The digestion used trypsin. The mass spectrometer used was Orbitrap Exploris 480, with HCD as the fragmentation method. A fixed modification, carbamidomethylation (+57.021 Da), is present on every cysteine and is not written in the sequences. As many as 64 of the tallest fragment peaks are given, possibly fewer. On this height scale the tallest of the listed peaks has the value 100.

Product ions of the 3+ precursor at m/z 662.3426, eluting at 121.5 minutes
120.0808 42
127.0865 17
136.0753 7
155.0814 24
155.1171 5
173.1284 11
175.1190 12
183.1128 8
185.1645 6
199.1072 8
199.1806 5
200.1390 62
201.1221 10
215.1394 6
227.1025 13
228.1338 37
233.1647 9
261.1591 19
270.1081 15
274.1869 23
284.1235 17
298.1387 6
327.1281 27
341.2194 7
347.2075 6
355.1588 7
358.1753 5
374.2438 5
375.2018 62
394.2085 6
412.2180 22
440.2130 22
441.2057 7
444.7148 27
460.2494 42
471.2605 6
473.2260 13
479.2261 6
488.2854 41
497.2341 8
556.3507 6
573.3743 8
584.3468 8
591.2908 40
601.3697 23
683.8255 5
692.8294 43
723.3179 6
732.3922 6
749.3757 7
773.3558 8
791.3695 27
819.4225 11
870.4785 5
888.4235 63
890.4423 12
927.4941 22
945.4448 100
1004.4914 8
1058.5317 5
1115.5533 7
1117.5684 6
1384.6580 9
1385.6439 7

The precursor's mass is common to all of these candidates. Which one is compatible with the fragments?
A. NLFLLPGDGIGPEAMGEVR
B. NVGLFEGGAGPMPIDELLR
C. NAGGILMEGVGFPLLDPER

NLFLLPGDGIGPEAMGEVR (A).

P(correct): 0.99
Peak identities: {"y1": 175.12, "y2": 274.19, "y4": 460.25, "y5": 591.29, "y7": 791.37, "y8": 888.42, "y8 2+": 444.71, "y9": 945.44, "y9 2+": 473.23, "y10": 1058.53, "y11": 1115.55, "y14": 1384.66, "y14 2+": 692.83, "y15 2+": 749.38, "b2": 228.13, "b3": 375.20, "b4": 488.29, "b5": 601.37, "b8": 870.48, "b9": 927.49, "y7-H2O": 773.36, "y14-H2O 2+": 683.83, "b3-NH3": 358.18, "b4-NH3": 471.26, "b5-NH3": 584.35, "a2": 200.14, "a3": 347.21, "a5": 573.37, "PG-CO internal": 127.09, "PG internal": 155.08, "PE-CO internal": 199.11, "PE internal": 227.10, "LF-CO internal": 233.16, "LF internal": 261.16, "PGD internal": 270.11, "GPE internal": 284.12, "PEA internal": 298.14, "PGDG internal": 327.13, "GPEA internal": 355.16, "LFL internal": 374.24, "PGDGI internal": 440.21, "PGDGIG internal": 497.23, "immonium F": 120.08}